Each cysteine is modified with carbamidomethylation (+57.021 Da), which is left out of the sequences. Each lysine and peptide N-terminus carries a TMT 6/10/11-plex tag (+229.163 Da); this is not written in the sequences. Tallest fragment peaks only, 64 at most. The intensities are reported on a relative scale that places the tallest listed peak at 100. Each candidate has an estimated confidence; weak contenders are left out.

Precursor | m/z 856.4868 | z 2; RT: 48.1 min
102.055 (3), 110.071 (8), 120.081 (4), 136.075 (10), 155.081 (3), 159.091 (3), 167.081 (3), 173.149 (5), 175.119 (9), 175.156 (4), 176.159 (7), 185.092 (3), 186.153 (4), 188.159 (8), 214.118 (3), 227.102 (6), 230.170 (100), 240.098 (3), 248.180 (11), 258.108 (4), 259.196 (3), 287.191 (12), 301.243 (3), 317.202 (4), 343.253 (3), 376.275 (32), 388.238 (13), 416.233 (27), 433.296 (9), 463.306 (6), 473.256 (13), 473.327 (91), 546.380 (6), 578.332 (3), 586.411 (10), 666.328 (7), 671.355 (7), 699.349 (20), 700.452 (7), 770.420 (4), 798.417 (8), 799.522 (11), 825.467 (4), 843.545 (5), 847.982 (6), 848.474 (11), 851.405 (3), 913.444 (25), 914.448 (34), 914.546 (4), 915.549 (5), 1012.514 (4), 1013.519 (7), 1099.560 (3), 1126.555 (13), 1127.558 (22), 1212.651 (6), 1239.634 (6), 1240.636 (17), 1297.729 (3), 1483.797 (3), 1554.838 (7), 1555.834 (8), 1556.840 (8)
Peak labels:
- 376.275: y1
- 473.327: y2
- 586.411: y3
- 700.452: y4
- 799.522: y5
- 914.546: y6
- 287.191: b1
- 416.233: b2
- 473.256: b3
- 699.349: b5
- 798.417: b6
- 913.444: b7
- 1012.514: b8
- 1126.555: b9
- 1239.634: b10
- 259.196: a1
- 388.238: a2
- 671.355: a5
- 770.420: a6
- 155.081: internal GP
- 214.118: internal VN
- 227.102: internal PE
- 102.055: immonium E
- 230.170: whole tag
- 915.549: y6 isotope
Candidates:
- GEGPEVDVNLPK	highly likely
Modified residues: only the fixed ones
Formula: C70[13C]8H128N16[15N]2O24
Precursor mass error: +1.9 ppm
Explained intensity: 61%
Backbone bonds with an ion: 10 of 11
Observed mass: 1710.959 Da

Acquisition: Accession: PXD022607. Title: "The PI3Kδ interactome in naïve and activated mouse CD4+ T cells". organism=Mus musculus. The proteins had been digested by trypsin. Spectra were acquired by HCD fragmentation; the instrument was Q Exactive Plus.